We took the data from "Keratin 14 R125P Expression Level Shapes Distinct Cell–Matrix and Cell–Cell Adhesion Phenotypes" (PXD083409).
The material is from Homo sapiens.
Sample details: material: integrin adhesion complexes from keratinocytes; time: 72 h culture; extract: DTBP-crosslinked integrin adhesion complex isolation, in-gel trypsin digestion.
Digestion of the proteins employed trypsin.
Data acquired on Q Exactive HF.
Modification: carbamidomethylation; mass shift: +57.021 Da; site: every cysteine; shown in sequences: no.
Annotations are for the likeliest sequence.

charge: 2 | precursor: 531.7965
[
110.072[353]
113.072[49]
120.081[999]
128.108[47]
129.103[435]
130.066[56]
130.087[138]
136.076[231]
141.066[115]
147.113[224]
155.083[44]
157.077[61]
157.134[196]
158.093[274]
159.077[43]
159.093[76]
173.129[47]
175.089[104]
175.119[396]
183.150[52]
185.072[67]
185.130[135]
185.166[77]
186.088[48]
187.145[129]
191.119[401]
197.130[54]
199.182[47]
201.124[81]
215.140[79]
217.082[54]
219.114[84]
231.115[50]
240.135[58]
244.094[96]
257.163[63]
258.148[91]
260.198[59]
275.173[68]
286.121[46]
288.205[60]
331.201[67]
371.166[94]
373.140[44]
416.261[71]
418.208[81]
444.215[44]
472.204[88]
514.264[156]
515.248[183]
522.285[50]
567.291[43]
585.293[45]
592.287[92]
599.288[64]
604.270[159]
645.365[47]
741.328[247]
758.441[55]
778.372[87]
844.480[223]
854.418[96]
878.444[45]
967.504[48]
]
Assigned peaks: 120.08 [immonium F], 129.10 [y1-H2O], 191.12 [a2], 147.11 [y1], 844.48 [y8], 130.09 [y1-NH3], 244.09 [internal-GGE], 219.11 [b2], 260.20 [y2]
Plausible peptides:
- AFGGEEVILK: very likely
Molecular formula: C49H79N11O15
Precursor mass error: +2.6 ppm
Source protein: Zinc finger protein 318 (ZNF318, Q5VUA4)
Location: 1409-1418
Organism: Homo sapiens
Stretches of unproven order: A1-F2, G3-I8